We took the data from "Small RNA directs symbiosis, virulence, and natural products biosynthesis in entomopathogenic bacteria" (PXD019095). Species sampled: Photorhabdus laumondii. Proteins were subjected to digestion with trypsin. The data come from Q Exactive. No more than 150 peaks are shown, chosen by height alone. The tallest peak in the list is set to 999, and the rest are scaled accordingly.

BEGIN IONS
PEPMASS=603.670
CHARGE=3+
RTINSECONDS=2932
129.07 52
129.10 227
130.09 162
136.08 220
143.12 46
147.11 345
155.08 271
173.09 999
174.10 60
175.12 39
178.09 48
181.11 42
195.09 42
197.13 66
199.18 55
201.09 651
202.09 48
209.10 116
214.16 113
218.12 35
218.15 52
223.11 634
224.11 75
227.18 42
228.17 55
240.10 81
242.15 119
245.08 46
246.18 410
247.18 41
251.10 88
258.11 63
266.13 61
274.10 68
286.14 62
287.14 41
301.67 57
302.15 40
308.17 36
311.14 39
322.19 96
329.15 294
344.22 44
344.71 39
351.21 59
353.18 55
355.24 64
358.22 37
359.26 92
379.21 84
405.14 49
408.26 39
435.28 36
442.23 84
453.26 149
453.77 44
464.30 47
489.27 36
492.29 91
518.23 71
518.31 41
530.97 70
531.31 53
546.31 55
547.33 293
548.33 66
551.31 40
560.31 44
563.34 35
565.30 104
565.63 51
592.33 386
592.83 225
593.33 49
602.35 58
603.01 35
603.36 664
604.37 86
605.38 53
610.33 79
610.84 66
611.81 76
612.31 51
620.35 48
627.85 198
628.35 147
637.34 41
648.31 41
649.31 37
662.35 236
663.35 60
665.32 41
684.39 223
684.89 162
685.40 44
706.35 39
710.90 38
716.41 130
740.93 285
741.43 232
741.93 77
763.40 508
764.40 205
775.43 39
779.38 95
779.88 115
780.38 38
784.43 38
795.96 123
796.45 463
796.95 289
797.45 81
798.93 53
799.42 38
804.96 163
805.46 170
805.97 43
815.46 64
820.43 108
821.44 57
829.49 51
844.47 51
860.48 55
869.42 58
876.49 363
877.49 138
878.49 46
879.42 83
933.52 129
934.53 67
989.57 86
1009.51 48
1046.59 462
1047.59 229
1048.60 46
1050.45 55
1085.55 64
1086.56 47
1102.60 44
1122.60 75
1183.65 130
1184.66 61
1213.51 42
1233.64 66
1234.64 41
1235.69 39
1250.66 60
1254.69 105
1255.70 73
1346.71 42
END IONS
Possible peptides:
1) AEQLIAHGIITDGMIVK (confidence 99%)
Modifications: none; Molecular formula: C80H137N21O24S; Theoretical neutral mass: 1807.9866 Da; Source protein: Acetylglutamate kinase (argB, Q7MYD7); Location: 200-216; Protein's organism: Photorhabdus laumondii
Fragment ions:
m/z 147.11: y1
m/z 246.18: y2
m/z 359.26: y3
m/z 547.33: y5
m/z 662.35: y6
m/z 876.49: y8
m/z 989.57: y9
m/z 1183.65: y11
m/z 592.33: y11++
m/z 1254.69: y12
m/z 627.85: y12++
m/z 684.39: y13++
m/z 740.93: y14++
m/z 804.96: y15++
m/z 201.09: b2
m/z 329.15: b3
m/z 442.23: b4
m/z 820.43: b8
m/z 933.52: b9
m/z 1046.59: b10
m/z 129.10: y1-H2O
m/z 130.09: y1-NH3
m/z 228.17: y2-H2O
m/z 795.96: y15-H2O++
m/z 796.45: y15-NH3++
m/z 860.48: y16-H2O++
m/z 311.14: b3-H2O
m/z 173.09: a2
m/z 181.11: int. AH-CO
m/z 195.09: int. HG
m/z 199.18: int. LI-CO
m/z 209.10: int. AH
m/z 214.16: int. QL-CO
m/z 227.18: int. LI
m/z 240.10: int. EQ-H2O
m/z 242.15: int. QL
m/z 258.11: int. EQ
m/z 266.13: int. AHG
m/z 274.10: int. TDG
m/z 302.15: int. GMI
m/z 308.17: int. HGI
m/z 322.19: int. IAH
m/z 355.24: int. QLI
m/z 379.21: int. IAHG
m/z 405.14: int. TDGM
m/z 435.28: int. LIAH
m/z 174.10: a2 iso1
m/z 202.09: b2 iso1
m/z 247.18: y2 iso1
m/z 548.33: y5 iso1
m/z 592.83: y11++ iso1
m/z 593.33: y11++ iso2
m/z 628.35: y12++ iso1
m/z 663.35: y6 iso1
m/z 684.89: y13++ iso1
m/z 685.40: y13++ iso2
m/z 741.43: y14++ iso1
m/z 741.93: y14++ iso2
m/z 796.95: y15-NH3++ iso1
m/z 797.45: y15-NH3++ iso2
m/z 805.46: y15++ iso1
m/z 805.97: y15++ iso2
m/z 821.44: b8 iso1
m/z 877.49: y8 iso1
m/z 878.49: y8 iso2
m/z 934.53: b9 iso1
m/z 1047.59: b10 iso1
m/z 1048.60: b10 iso2
m/z 1184.66: y11 iso1
m/z 1255.70: y12 iso1